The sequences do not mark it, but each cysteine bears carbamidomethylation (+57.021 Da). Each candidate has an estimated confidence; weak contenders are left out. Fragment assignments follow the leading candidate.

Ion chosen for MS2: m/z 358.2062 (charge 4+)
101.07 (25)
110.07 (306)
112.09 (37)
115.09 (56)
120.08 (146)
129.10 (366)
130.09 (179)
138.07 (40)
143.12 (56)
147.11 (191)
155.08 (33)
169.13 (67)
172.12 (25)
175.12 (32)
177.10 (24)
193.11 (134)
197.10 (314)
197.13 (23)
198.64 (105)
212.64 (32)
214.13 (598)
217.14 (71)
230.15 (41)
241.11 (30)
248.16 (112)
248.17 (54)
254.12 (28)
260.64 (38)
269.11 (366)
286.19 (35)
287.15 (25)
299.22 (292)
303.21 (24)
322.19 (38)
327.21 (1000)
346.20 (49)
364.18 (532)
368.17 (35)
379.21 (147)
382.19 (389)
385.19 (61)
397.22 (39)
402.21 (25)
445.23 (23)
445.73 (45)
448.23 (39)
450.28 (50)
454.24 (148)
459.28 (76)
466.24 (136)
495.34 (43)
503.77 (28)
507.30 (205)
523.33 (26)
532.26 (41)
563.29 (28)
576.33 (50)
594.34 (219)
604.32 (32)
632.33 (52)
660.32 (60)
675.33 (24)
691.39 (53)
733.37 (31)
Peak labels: 147.11 -> y1 +K; 248.16 -> y2 +T; 397.22 -> y6^2; 454.24 -> y7^2 +N; 503.77 -> y8^2 +V; 214.13 -> b2 +GR; 327.21 -> b3 +I; 212.64 -> b4^2 +P; 523.33 -> b5 +V; 129.10 -> y1-H2O; 130.09 -> y1-NH3; 230.15 -> y2-H2O; 445.23 -> y7-H2O^2; 445.73 -> y7-NH3^2; 197.10 -> b2-NH3; 299.22 -> a3; 495.34 -> a5; 169.13 -> int PV-CO; 197.13 -> int PV; 385.19 -> int NNR; 532.26 -> int NNRF; 101.07 -> Q immonium; 112.09 -> R-NH3 immonium; 120.08 -> F immonium
Ranking:
  GRIPVNNRFQTK | 99%
Modifications: none | Molecular formula: C62H104N22O17 | Calculated mass: 1428.7950 Da | Precursor error: +0.5 ppm | Matched intensity: 51% | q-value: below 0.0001 | From protein: Dihydrolipoyl dehydrogenase, mitochondrial (Dld, O08749) | Protein positions: 335-346
Apparently also in the isolation window: HMLPSGFRK [z=3] - 269.11 -> b2; 303.21 -> y2; 382.19 -> b3; 450.28 -> y3; 507.30 -> y4; 594.34 -> y5; 691.39 -> y6

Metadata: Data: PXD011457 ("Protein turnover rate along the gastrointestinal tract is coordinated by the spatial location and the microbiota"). Origin (species): Mus musculus. Conditions of this sample: fraction: SAX fraction pH 11. Digestion enzyme: trypsin. Spectra were acquired by HCD fragmentation.